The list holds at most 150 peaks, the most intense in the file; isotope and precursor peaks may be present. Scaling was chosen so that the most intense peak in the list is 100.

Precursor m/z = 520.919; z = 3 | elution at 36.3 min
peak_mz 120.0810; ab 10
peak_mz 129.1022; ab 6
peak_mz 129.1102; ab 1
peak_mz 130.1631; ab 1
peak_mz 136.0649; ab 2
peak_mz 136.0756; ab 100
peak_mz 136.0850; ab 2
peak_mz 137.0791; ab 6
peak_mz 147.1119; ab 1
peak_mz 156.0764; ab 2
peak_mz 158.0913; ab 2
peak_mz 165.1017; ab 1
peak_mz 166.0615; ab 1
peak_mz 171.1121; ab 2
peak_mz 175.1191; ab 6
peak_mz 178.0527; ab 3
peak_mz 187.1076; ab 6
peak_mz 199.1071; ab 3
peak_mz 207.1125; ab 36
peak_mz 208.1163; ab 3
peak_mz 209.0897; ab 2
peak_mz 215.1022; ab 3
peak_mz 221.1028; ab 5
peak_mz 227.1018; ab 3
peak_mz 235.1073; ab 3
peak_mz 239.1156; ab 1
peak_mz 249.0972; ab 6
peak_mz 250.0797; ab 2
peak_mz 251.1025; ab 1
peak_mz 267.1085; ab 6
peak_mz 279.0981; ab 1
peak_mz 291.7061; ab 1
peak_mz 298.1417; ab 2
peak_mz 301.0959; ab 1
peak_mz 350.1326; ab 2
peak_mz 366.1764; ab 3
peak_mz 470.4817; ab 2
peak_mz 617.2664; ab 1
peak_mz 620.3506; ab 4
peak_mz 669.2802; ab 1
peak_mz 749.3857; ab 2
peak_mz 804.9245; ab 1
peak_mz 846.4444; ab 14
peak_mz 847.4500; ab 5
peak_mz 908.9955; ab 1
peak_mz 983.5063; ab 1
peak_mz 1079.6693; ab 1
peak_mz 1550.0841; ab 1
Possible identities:
  AYDVEHPEAGVAFR (prob. 0.99)
PTMs: none; Calculated monoisotopic mass: 1559.7369 Da; Intensity explained: 85%; Bond coverage: 7 of 13; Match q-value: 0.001; Neutral mass: 1559.735 Da; Order not fixed by the main ion series: A1-Y2, V4-E5, A9-F13
Matched peaks:
175.1191 y1+
620.3506 y6+
749.3857 y7+
846.4444 y8+
983.5063 y9+
235.1073 b2+
350.1326 b3+
158.0913 y1-NH3+
207.1125 a2+
171.1121 int VA
187.1076 int DV-CO
199.1071 int PE-CO
209.0897 int PE-H2O
215.1022 int DV
227.1018 int PE
239.1156 int EH-CO
249.0972 int EH-H2O
251.1025 int YD-CO
267.1085 int EH
279.0981 int YD
298.1417 int PEA
366.1764 int VEH
120.0810 immonium F
136.0756 immonium Y
137.0791 immonium Y isotope
208.1163 a2+ isotope
847.4500 y8+ isotope

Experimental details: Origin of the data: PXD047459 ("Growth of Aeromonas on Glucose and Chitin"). The study covers Aeromonas bestiarum and Aeromonas rivuli. The sample: strain: DSM 13956; material: culture supernatant (secretome); medium: M9 minimal medium with amorphous chitin 0.5 g/L. Proteolysis: trypsin. Note that the data were acquired on Q Exactive HF with HCD fragmentation.